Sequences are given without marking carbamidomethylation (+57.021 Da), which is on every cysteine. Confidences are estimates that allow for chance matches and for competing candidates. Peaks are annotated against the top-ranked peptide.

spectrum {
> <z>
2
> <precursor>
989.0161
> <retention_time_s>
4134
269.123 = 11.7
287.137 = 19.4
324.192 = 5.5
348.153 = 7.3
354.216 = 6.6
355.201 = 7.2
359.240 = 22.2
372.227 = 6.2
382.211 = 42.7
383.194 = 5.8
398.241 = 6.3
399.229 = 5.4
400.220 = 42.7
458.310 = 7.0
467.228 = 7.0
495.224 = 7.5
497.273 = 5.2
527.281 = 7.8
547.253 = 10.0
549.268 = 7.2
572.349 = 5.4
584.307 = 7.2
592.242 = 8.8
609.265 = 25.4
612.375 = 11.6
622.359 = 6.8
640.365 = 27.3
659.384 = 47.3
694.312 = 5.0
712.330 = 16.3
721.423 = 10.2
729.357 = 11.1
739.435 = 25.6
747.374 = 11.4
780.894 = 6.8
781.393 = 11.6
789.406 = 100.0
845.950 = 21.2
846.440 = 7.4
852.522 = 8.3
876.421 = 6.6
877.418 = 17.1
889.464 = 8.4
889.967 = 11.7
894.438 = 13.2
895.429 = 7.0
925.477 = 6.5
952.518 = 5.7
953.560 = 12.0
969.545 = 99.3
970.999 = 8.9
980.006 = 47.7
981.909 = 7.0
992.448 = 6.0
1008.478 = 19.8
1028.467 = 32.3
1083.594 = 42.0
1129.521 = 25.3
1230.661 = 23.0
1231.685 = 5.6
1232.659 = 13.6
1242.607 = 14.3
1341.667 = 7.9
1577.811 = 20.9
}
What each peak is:
789.406 → y_14++
969.545 → y_9
980.006 → p-H2O++
659.384 → y_6
382.211 → b_4-H2O
400.220 → b_4
1083.594 → y_10
609.265 → int PSYFN
1230.661 → y_11
359.240 → y_3
845.950 → y_15++
1577.811 → y_14
1008.478 → b_9
287.137 → b_3
877.418 → b_8-NH3
894.438 → b_8
889.967 → y_16++ 13C
269.123 → b_3-H2O
781.393 → y_14-NH3++ 13C
747.374 → b_7
729.357 → b_7-H2O
889.464 → y_16++
495.224 → int PSYF
584.307 → b_6
458.310 → y_4
780.894 → y_14-NH3++
876.421 → b_8-H2O
398.241 → int NVAI
372.227 → a_4
383.194 → b_4-NH3
952.518 → y_9-NH3
572.349 → y_5
497.273 → b_5
Matches:
1) QASLPSYFNPNVSNVAIR [confident]
Modified residues: none
Theoretical neutral mass: 1976.0116 Da
Precursor mass error: +3.1 ppm
Matched intensity: 69%
Backbone bonds with an ion: 12 of 17
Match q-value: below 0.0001
Order not fixed by the main ion series: Q1-A2, P10-V12, A16-R18

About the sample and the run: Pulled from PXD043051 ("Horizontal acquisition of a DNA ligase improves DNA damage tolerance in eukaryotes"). The sample derives from Adineta vaga. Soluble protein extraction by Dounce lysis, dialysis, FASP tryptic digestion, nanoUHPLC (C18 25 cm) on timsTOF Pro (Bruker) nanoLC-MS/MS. Experimental condition: material: whole animal soluble protein extract. Enzyme: trypsin. Spectrometer: timsTOF Pro.